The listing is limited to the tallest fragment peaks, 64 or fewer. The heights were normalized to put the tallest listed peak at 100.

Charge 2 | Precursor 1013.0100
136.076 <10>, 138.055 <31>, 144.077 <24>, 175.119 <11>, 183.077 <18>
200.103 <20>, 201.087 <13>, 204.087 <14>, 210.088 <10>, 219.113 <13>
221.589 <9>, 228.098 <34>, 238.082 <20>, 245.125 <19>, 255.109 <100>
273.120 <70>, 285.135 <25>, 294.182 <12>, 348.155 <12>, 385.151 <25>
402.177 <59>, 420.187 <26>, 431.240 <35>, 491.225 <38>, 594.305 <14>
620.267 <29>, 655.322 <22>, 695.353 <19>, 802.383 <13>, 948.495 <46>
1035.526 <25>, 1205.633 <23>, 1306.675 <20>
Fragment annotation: 294.18 y2, 431.24 y3, 594.31 y4, 695.35 y5, 948.50 y8, 1035.53 y9, 1205.63 y11, 1306.68 y12, 273.12 b2, 420.19 b3, 491.23 b4, 620.27 b5, 255.11 b2-H2O, 402.18 b3-H2O, 144.08 a1, 245.13 a2, 183.08 internal AE-H2O, 201.09 internal AE, 219.11 internal FA, 285.14 internal HF, 348.16 internal FAE, 655.32 internal PGVTYH, 136.08 Y immonium
Suggested sequence: (+57.02)-NTFAEVTGLSPGVTYHFK, 75%
Precursor neutral mass: 2024.005 Da

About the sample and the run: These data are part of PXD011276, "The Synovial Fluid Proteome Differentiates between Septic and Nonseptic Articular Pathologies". The sample was prepared from Equus caballus. Sample details: material: synovial fluid; health: osteoarthritis; extract: ProteoMiner low-abundance protein enrichment, on-bead tryptic digest. Proteins were digested with trypsin. Spectra were acquired on Q Exactive.